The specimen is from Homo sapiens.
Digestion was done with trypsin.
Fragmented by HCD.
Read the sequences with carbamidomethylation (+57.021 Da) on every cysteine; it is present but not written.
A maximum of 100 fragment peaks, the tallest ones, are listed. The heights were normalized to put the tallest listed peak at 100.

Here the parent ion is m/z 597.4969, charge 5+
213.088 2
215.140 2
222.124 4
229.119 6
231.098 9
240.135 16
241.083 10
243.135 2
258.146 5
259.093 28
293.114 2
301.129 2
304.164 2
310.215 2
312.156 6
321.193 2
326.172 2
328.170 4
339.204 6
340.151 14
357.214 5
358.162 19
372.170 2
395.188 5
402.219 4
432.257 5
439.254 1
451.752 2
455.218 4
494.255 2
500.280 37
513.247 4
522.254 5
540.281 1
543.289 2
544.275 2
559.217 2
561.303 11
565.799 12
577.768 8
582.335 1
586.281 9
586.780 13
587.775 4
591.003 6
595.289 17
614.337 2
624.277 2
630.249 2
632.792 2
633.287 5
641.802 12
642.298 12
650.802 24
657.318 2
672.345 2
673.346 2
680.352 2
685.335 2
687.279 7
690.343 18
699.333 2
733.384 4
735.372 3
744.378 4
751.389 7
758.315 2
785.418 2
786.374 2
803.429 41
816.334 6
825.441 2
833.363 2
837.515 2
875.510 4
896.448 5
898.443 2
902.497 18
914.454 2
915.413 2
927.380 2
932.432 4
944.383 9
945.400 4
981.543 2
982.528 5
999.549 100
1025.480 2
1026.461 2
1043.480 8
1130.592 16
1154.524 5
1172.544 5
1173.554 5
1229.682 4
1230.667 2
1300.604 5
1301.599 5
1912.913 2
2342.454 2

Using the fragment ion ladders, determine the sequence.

Taking the precursor at m/z 597.4969 with its charge of 5+, we get a neutral mass of 2982.448 Da.

y series (read from the C-terminus; start 19.018, water plus a proton):
y2 304.164: +285.146 = possibly E + R, or V + W (order not shown)
y3 432.257: +128.093 = K
y4 561.303: +129.046 = E
y5 690.343: +129.040 = E
y6 803.429: +113.086 = L/I
y7 902.497: +99.068 = V
y8 999.549: +97.052 = P
y9 1130.592: +131.043 = M
Difference between MH+ and the last y ion: 1852.86 = a stretch of undetermined residues

b ladder (N-terminus first), start = proton (1.007):
b2 258.146: +257.139 = possibly E + K, or R + T (order not shown)
b3 357.214: +99.068 = V
b4 543.289: +186.075 = W
b5 614.337: +71.048 = A
b6 751.389: +137.052 = H
b7 914.454: +163.065 = Y
b9 1172.544: +258.090 = tentatively E + E
b10 1300.604: +128.060 = Q

b 1300.604 plus y 1130.592 differs from the neutral mass plus two protons by 553.27 = a stretch of undetermined residues

From these steps alone: [257.139]VWAHY[258.090]Q[553.27]MPVLEEK[285.146]. Any L could be I.

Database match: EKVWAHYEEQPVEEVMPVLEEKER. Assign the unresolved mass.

257.139 = EK (calculated 257.138)
258.090 = EE (calculated 258.085)
553.27 = PVEEV (calculated 553.275)
285.146 = ER (calculated 285.144)
Its calculated mass is 2982.443 Da, and the precursor gives 2982.448.

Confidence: 99%
Fragment ions:
* 215.140 = int LE-CO
* 229.119 = int VE
* 231.098 = int EE-CO
* 240.135 = b2-H2O
* 241.083 = int EE-H2O
* 243.135 = int LE
* 258.146 = b2
* 259.093 = int EE
* 293.114 = int YE
* 301.129 = int HY
* 304.164 = y2
* 310.215 = int PVL
* 326.172 = int PVE
* 328.170 = int VMP
* 339.204 = b3-H2O
* 340.151 = int VEE-H2O
* 357.214 = b3
* 358.162 = int VEE
* 372.170 = int AHY
* 402.219 = y6++
* 432.257 = y3
* 439.254 = int PVLE
* 451.752 = y7++
* 455.218 = int PVEE
* 494.255 = int VWAH
* 500.280 = y8++
* 513.247 = b8-H2O++
* 522.254 = b8++
* 543.289 = b4
* 544.275 = y4-NH3
* 559.217 = int HYEE
* 561.303 = y4
* 565.799 = y9++
* 577.768 = b9-H2O++
* 586.780 = b9++
* 614.337 = b5
* 641.802 = b10-H2O++
* 642.298 = b10-NH3++
* 650.802 = b10++
* 690.343 = y5
* 699.333 = b11++
* 733.384 = b6-H2O
* 735.372 = y12-H2O++
* 744.378 = y12++
* 751.389 = b6
* 785.418 = y6-H2O
* 803.429 = y6
* 896.448 = b7-H2O
* 902.497 = y7
* 914.454 = b7
* 981.543 = y8-H2O
* 982.528 = y8-NH3
* 999.549 = y8
* 1025.480 = b8-H2O
* 1026.461 = b8-NH3
* 1130.592 = y9
* 1154.524 = b9-H2O
* 1172.544 = b9
* 1173.554 = b9 13C
* 1300.604 = b10
* 1301.599 = b10 13C